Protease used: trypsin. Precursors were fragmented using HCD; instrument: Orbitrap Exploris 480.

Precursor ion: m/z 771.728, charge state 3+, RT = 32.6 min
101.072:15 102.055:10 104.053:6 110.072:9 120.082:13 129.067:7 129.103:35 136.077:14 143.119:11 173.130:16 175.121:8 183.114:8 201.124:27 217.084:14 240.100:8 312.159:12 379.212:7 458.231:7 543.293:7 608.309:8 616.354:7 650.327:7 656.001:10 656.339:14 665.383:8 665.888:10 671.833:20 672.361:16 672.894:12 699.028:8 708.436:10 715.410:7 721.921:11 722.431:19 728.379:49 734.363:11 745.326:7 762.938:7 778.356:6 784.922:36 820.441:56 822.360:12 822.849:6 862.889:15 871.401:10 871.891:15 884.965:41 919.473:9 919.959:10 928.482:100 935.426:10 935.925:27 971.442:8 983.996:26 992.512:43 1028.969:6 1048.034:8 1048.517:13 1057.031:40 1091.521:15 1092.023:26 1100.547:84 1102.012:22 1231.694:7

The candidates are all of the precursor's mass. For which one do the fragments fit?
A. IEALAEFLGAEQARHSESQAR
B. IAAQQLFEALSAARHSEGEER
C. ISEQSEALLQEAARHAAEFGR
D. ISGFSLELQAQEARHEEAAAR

Candidate C, ISEQSEALLQEAARHAAEFGR. Matches (b and y ions) = 2 for A, 2 for B, 15 for C and 5 for D.

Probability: 99%
Peak identities: 101.072 (imm(Q)) | 102.055 (imm(E)) | 110.072 (imm(H)) | 120.082 (imm(F)) | 173.130 (a2) | 175.121 (y1) | 183.114 (b2-H2O) | 201.124 (b2) | 217.084 (int(SE)) | 312.159 (b3-H2O) | 379.212 (y3) | 458.231 (b4) | 543.293 (y10++) | 650.327 (y6) | 671.833 (y12++) | 728.379 (y13++) | 784.922 (y14++) | 820.441 (y15++) | 884.965 (y16++) | 919.473 (y17-H2O++) | 919.959 (y17-NH3++) | 928.482 (y17++) | 983.996 (y18-NH3++) | 992.512 (y18++) | 1048.034 (y19-H2O++) | 1048.517 (y19-NH3++) | 1057.031 (y19++) | 1092.023 (y20-NH3++) | 1100.547 (y20++)